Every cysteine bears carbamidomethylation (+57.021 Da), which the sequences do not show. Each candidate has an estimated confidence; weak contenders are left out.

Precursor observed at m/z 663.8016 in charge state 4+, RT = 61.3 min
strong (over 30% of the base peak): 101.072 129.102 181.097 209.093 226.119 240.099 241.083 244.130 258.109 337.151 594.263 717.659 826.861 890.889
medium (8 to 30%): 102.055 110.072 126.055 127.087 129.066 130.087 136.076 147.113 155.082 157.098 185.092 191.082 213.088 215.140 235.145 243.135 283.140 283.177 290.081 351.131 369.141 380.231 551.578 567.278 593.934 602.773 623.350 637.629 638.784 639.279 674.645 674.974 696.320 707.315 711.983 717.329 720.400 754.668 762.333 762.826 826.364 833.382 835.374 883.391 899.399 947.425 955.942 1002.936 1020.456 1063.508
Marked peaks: 147.113 (y1), 567.278 (y4), 696.320 (y5), 833.382 (y6), 638.784 (y9²⁺), 707.315 (y10²⁺), 835.374 (y12²⁺), 899.399 (y13²⁺), 955.942 (y14²⁺), 637.629 (y14³⁺), 1020.456 (y15²⁺), 129.102 (y1-H2O), 130.087 (y1-NH3), 762.333 (y11-H2O²⁺), 762.826 (y11-NH3²⁺), 826.364 (y12-H2O²⁺), 826.861 (y12-NH3²⁺), 890.889 (y13-NH3²⁺), 947.425 (y14-NH3²⁺), 209.093 (b2-H2O), 337.151 (b3-H2O), 102.055 (a1), 215.140 (internal EL-CO), 226.119 (internal PQ), 240.099 (internal QE-H2O), 243.135 (internal EL), 258.109 (internal QE), 101.072 (imm Q), 110.072 (imm H), 136.076 (imm Y)
Leading candidate: EPQEQELQQQHWEQHEEYQK via the M+1 peak 0.90
Mods: none
Monoisotopic mass: 2650.1684 Da
Backbone bonds with an ion: 10 of 19
Species: Homo sapiens
Observed mass: 2651.177 Da (M+1 peak)
Residues whose order the peaks leave open: E1-Q5, W12-Q14, E17-Q19

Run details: Sample from Homo sapiens. Conditions of this sample: material: stimulated saliva; extract: LysC and trypsin digest; method: nano-LC C18 reversed phase, Q Exactive HF, top12 DDA HCD. Peptides were produced with trypsin as the protease. Precursor fragmentation: HCD.